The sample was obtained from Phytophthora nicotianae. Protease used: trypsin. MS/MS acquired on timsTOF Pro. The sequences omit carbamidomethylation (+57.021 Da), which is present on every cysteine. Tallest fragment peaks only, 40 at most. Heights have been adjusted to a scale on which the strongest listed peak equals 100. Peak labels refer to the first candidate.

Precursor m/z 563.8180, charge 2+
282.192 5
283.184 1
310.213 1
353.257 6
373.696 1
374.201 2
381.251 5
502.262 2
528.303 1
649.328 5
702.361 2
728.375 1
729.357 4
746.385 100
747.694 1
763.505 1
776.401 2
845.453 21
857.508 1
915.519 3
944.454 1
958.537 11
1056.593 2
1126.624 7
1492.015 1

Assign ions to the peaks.
PLV internal = 310.213 | a4 = 353.257 | y6^2 = 373.696 | b4 = 381.251 | y4 = 502.262 | y9^2 = 528.303 | y5 = 649.328 | y6-H2O = 728.375 | y6-NH3 = 729.357 | y6 = 746.385 | y7 = 845.453 | y8 = 958.537 | prec = 1126.624

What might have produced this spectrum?
APLVPFETPR
Posterior probability: 99%

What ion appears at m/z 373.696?
Identity of m/z 373.696: y6^2 - the last 6 residues (PFETPR), charge 2+.

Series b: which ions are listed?
b4.

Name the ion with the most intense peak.
The signal at m/z 746.385 is annotated y6: the last 6 residues (PFETPR), charge 1+.